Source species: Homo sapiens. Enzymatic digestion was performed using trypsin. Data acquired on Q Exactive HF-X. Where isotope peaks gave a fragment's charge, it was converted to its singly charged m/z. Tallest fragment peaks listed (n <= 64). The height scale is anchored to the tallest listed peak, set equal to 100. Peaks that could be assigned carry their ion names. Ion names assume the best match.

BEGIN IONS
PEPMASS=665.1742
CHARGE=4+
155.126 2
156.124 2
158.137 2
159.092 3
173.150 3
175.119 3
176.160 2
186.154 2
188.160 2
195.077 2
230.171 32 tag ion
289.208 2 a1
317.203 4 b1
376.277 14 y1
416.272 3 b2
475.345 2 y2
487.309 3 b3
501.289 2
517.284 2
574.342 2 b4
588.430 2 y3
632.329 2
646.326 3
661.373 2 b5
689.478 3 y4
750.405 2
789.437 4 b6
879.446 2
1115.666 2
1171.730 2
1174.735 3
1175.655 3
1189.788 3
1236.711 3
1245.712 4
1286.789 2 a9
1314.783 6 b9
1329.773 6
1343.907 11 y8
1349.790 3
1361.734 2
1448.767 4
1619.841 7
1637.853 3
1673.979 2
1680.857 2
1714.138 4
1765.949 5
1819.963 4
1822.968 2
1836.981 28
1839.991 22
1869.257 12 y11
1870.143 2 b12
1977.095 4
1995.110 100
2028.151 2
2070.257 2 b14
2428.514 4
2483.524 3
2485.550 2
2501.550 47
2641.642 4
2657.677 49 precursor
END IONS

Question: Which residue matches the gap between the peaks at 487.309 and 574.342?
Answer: Here the gap is 87.033, a match for serine (S) with its residue mass of 87.032.

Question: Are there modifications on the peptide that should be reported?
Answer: Reportable modification: yes; a TMT 6/10/11-plex tag on the N-terminus, a TMT 6/10/11-plex tag on K9, a TMT 6/10/11-plex tag on K12 and a TMT 6/10/11-plex tag on K17.

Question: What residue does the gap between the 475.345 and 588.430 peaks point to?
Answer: The two peaks differ by 113.085; this matches leucine or isoleucine (L/I), residue mass 113.084.

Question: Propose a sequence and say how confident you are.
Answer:
* (+229.16)-SVASSQPAK(+229.16)PTK(+229.16)VTLVK(+229.16) 99%

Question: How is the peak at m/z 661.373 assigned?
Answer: The signal at m/z 661.373 corresponds to b5, namely the first 5 residues (SVASS), charge 1+.